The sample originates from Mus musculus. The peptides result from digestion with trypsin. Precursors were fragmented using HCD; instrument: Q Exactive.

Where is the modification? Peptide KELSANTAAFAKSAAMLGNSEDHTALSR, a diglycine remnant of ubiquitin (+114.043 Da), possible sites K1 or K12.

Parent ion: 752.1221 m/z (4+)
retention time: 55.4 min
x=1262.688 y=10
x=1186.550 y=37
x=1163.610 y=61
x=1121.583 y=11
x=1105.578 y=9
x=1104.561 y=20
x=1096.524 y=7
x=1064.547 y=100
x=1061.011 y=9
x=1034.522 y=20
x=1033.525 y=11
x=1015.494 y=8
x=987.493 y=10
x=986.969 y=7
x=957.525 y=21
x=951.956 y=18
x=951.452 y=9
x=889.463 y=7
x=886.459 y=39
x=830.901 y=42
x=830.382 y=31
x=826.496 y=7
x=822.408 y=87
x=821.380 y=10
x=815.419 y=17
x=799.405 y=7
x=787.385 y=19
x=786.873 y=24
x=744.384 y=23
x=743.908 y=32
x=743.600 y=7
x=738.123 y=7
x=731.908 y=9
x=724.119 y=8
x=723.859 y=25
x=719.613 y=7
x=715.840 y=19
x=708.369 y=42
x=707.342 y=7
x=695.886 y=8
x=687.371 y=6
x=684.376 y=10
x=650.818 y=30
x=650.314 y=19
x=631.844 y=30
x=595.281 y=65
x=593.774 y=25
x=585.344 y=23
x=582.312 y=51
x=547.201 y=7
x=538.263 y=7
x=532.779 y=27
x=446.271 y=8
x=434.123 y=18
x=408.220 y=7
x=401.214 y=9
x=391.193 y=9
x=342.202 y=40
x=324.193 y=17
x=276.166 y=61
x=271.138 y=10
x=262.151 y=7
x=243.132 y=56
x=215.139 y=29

Take b8 at 815.419, b9 at 886.459 and b11 at 1104.561: this evidence fits K12 and not K1. The peptide is KELSANTAAFAK[GG]SAAMLGNSEDHTALSR, with the modification on K12.

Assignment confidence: high
What each peak is: 262.151: y2; 391.193: internal TAAF; 401.214: internal AK[GG]S; 408.220: b8^2; 446.271: y4; 593.774: y11^2; 650.314: y12^2; 650.818: y12^2+i; 684.376: y6; 707.342: y19^3; 708.369: b13-H2O^2; 715.840: y13^2; 744.384: b7; 786.873: y15^2; 799.405: y7; 815.419: b8; 821.380: y16-H2O^2; 830.382: y16^2; 886.459: b9; 951.452: y17^2; 951.956: y17^2+i; 986.969: y18^2; 987.493: b19-NH3^2; 1015.494: y9; 1033.525: b10; 1104.561: b11; 1186.550: y11